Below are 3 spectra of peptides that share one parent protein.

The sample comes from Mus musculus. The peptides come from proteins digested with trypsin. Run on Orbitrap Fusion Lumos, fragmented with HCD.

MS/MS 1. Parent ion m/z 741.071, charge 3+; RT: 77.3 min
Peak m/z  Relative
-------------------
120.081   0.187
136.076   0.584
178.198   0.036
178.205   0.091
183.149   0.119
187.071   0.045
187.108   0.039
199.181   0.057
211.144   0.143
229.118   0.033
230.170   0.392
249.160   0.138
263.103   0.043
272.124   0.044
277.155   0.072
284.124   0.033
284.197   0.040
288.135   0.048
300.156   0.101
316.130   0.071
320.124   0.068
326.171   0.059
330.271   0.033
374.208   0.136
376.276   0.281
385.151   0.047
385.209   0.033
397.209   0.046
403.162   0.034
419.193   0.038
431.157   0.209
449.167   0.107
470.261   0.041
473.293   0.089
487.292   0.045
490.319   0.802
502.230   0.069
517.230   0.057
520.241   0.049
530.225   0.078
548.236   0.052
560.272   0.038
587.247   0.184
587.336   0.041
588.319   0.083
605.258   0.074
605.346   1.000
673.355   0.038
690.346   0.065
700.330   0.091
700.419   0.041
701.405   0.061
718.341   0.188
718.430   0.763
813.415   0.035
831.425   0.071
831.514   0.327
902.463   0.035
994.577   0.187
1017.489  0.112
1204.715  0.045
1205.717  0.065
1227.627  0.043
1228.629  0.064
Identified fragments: 376.276 y1 +K[TMT6plex]; 490.319 y2 +N; 605.346 y3 +D; 718.430 y4 +L; 831.514 y5 +I; 994.577 y6 +Y; 1204.715 y8 +PL; 187.071 b2 +EG; 449.167 b4 +FD; 548.236 b5 +V; 605.258 b6 +G; 718.341 b7 +I; 831.425 b8 +I; 902.463 b9 +A; 1017.489 b10 +D; 1227.627 b12 +PL; 473.293 y2-NH3; 587.336 y3-H2O; 588.319 y3-NH3; 700.419 y4-H2O; 701.405 y4-NH3; 316.130 b3-H2O; 431.157 b4-H2O; 530.225 b5-H2O; 587.247 b6-H2O; 700.330 b7-H2O; 813.415 b8-H2O; 520.241 a5; 690.346 a7; 183.149 internal-PL-CO; 211.144 internal-PL; 229.118 internal-LD; 249.160 internal-LY-CO; 263.103 internal-FD; 272.124 internal-DVG; 277.155 internal-LY; 284.124 internal-ADP; 284.197 internal-GII; 300.156 internal-IAD; 320.124 internal-GFD; 326.171 internal-DPL; 374.208 internal-PLY; 385.209 internal-DVGI; 397.209 internal-IADP; 419.193 internal-GFDV; 487.292 internal-PLYI; 120.081 imm(F); 136.076 imm(Y); 230.170 tag ion; 1205.717 y8 isotope; 1228.629 b12 isotope
Ranked matches:
#1 EGFDVGIIADPLYILDNK[TMT6plex] 0.99

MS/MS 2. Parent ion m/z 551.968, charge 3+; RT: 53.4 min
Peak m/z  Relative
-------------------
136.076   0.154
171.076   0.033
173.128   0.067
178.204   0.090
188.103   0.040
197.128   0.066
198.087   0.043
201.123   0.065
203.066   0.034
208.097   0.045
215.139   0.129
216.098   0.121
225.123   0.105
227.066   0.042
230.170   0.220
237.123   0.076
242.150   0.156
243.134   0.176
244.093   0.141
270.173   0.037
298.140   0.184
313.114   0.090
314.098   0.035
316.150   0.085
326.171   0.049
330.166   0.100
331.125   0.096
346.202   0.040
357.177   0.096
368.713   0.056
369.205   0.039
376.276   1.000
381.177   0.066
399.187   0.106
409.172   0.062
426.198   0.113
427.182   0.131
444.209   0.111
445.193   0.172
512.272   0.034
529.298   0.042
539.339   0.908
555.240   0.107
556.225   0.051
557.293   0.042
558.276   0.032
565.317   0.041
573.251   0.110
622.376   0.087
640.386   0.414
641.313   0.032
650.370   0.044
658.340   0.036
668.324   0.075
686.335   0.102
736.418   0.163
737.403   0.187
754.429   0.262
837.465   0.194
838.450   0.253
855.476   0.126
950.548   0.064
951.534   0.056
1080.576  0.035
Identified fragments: 376.276 y1 +K[TMT6plex]; 539.339 y2 +Y; 270.173 y2++; 640.386 y3 +T; 754.429 y4 +N; 855.476 y5 +T; 242.150 b2 +IQ; 357.177 b3 +D; 444.209 b4 +S; 557.293 b5 +L; 686.335 b6 +E; 622.376 y3-H2O; 736.418 y4-H2O; 737.403 y4-NH3; 368.713 y4-H2O++; 369.205 y4-NH3++; 837.465 y5-H2O; 838.450 y5-NH3; 950.548 y6-H2O; 951.534 y6-NH3; 1080.576 y7-NH3; 225.123 b2-NH3; 426.198 b4-H2O; 427.182 b4-NH3; 668.324 b6-H2O; 529.298 a5; 658.340 a6; 173.128 internal-SL-CO; 188.103 internal-TN-CO; 197.128 internal-IT-H2O; 198.087 internal-TN-H2O; 201.123 internal-SL; 203.066 internal-DS; 215.139 internal-IT; 216.098 internal-TN; 243.134 internal-LE; 244.093 internal-QD; 298.140 internal-DSL-H2O; 313.114 internal-QDS-H2O; 316.150 internal-DSL; 330.166 internal-SLE; 331.125 internal-QDS; 445.193 internal-DSLE; 136.076 imm(Y); 230.170 tag ion
Ranked matches:
#1 IQDSLEITNTYK[TMT6plex] 0.99

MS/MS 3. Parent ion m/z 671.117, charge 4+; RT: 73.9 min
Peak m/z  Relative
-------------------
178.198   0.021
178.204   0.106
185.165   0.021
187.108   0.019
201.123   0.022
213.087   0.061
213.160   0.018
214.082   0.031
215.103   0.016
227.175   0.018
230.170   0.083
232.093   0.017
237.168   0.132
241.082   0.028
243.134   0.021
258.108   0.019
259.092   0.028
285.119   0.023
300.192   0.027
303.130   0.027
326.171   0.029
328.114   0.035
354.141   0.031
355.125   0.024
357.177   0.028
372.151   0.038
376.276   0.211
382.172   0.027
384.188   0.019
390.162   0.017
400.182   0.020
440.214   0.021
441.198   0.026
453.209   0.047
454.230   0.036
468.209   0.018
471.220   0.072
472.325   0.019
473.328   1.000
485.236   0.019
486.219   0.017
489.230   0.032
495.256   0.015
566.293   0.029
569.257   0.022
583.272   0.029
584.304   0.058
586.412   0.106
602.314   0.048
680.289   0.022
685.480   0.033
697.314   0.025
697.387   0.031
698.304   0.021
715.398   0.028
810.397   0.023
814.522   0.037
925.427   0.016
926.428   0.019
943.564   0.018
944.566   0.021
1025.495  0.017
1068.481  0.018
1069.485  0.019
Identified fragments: 376.276 y1 +K[TMT6plex]; 473.328 y2 +P; 237.168 y2++; 586.412 y3 +L; 685.480 y4 +V; 814.522 y5 +E; 943.564 y6 +E; 232.093 b3 +SSG; 303.130 b4 +A; 390.162 b5 +S; 489.230 b6 +V; 602.314 b7 +L; 715.398 b8 +I; 214.082 b3-H2O; 285.119 b4-H2O; 372.151 b5-H2O; 471.220 b6-H2O; 584.304 b7-H2O; 697.387 b8-H2O; 185.165 internal-VL-CO; 187.108 internal-SV; 213.087 internal-DP; 213.160 internal-VL; 215.103 internal-VD; 227.175 internal-LI; 241.082 internal-EE-H2O; 243.134 internal-LE; 258.108 internal-QE; 259.092 internal-EE; 300.192 internal-SVL; 326.171 internal-PDL; 328.114 internal-DPD; 357.177 internal-DLQ; 441.198 internal-DPDL; 454.230 internal-PDLQ; 485.236 internal-LQEN; 486.219 internal-DLQE; 583.272 internal-PDLQE; 697.314 internal-PDLQEN; 230.170 tag ion; 944.566 y6 isotope
Ranked matches:
#1 SSGASVLIVDPDLQENLEEVLPK[TMT6plex] 0.99

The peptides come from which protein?
Long-chain fatty acid transport protein 5 (Slc27a5, Q4LDG0).

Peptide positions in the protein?
SSGASVLIVDPDLQENLEEVLPK (218-240), IQDSLEITNTYK (630-641), EGFDVGIIADPLYILDNK (650-667).

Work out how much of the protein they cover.
53 of the 689 residues, or 8%.